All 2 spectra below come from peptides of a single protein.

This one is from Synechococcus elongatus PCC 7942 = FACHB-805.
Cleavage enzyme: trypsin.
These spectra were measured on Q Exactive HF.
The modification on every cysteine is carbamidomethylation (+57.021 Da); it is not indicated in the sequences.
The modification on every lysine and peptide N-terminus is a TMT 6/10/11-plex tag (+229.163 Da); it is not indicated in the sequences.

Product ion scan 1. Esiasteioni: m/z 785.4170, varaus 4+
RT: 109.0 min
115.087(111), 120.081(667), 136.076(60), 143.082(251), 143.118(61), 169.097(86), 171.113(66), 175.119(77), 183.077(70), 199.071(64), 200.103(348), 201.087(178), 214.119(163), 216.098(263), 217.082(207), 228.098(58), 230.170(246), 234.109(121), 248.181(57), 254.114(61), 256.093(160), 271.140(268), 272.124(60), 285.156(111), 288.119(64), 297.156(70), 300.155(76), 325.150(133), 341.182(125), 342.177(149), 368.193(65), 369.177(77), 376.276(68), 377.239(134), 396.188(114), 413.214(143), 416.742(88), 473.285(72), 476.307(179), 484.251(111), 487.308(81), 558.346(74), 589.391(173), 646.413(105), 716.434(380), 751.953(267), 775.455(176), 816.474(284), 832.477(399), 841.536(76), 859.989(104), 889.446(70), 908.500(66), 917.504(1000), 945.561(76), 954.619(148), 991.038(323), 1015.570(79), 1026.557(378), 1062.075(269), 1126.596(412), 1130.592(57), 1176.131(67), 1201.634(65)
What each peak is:
234.109 y2
377.239 b1
476.307 b2
589.391 b3
646.413 b4
775.455 b5
832.477 b6
945.561 b7
716.434 b9²⁺
751.953 b10²⁺
816.474 b11²⁺
859.989 b12²⁺
917.504 b13²⁺
991.038 b14²⁺
1026.557 b15²⁺
1062.075 b16²⁺
1126.596 b17²⁺
1176.131 b18²⁺
216.098 y2-H2O
217.082 y2-NH3
288.119 y3-NH3
908.500 b13-H2O²⁺
115.087 int(AA-CO)
143.082 int(AA)
143.118 int(LG-CO)
171.113 int(LG)
183.077 int(AE-H2O)
200.103 int(AQ)
201.087 int(AE)
214.119 int(AAA)
254.114 int(AAE-H2O)
271.140 int(AAQ)
272.124 int(AAE)
285.156 int(AAAA)
300.155 int(LGE)
342.177 int(AAQA)
487.308 int(EK)
558.346 int(EKA)
120.081 immonium F
230.170 intact tag
Ranking:
  FVLGEGIEKAESDFAAEVAAQAAAAQS [secure, 99%]

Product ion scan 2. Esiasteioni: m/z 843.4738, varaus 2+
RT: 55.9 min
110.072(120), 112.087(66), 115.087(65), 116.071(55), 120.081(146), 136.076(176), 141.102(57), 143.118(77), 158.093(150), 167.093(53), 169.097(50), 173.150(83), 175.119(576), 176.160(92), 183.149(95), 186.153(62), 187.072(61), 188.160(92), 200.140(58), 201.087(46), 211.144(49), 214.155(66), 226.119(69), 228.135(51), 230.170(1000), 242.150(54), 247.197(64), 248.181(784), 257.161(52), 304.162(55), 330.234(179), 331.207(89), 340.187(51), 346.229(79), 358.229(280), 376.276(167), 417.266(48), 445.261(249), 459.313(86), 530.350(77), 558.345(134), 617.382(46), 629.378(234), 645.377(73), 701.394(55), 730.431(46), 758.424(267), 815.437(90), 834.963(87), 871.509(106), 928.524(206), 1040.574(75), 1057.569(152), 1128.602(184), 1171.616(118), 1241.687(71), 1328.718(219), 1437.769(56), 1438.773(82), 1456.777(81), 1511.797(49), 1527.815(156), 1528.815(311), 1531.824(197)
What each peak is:
175.119 y1
815.437 y7
1128.602 y10
1241.687 y11
1328.718 y12
358.229 b1
445.261 b2
558.345 b3
629.378 b4
758.424 b5
871.509 b6
928.524 b7
1057.569 b8
1171.616 b9
158.093 y1-NH3
257.161 y2-NH3
330.234 a1
417.266 a2
530.350 a3
730.431 a5
834.963 p-NH3²⁺
112.087 immonium R-NH3
230.170 intact tag
Ranking:
  QSIAELGENIQVR [secure, 99%]

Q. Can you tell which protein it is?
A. Elongation factor Ts (tsf, Q31K58).

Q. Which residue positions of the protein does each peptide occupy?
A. QSIAELGENIQVR (178-190), FVLGEGIEKAESDFAAEVAAQAAAAQS (195-221).

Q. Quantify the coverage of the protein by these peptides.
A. The protein has 221 residues and they cover 40 of them (18%).